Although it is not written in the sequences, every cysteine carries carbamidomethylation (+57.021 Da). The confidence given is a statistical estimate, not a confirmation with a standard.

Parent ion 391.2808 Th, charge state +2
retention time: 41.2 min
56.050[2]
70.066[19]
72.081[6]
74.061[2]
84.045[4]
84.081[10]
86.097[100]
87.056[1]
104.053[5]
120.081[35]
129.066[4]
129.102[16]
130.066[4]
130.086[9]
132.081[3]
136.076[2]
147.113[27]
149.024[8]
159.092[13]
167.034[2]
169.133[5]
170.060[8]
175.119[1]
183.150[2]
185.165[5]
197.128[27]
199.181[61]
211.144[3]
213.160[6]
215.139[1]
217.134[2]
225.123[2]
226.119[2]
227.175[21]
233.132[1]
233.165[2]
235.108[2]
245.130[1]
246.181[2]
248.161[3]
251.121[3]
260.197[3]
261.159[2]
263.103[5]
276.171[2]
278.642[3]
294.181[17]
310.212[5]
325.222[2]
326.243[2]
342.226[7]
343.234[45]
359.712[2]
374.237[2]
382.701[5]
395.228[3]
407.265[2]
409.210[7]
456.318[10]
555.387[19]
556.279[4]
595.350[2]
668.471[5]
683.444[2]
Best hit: LLVLPVK (very strong)
Modified residues: none
Chemical formula: C39H72N8O8
Monoisotopic mass: 780.5473 Da
Error: -0.3 ppm
Matched intensity: 69%
Source protein: Uncharacterized protein (PSYICH_LOCUS10537, A0A9P0GHN6)
Location: 134-140
Taxon: Psylliodes chrysocephalus
Stretches of unproven order: none
Peak labels:
immonium L/I	86.097
a2+	199.181
y3+	343.234
internal-PV	197.128
y1+	147.113
b2+	227.175
immonium P	70.066
y5+	555.387
y1-H2O+	129.102
immonium K-NH3	84.081
y4+	456.318
y1-NH3+	130.086
internal-LV	213.160
immonium V	72.081
y6+	668.471
internal-PV-CO	169.133
internal-VLP	310.212
internal-LV-CO	185.165
internal-LP	211.144
y2+	246.181
b3+	326.243
y3-H2O+	325.222
internal-LP-CO	183.150

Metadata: Taxon: Psylliodes chrysocephalus. Cleaved with trypsin. The instrument was Q Exactive, and the fragmentation method was HCD.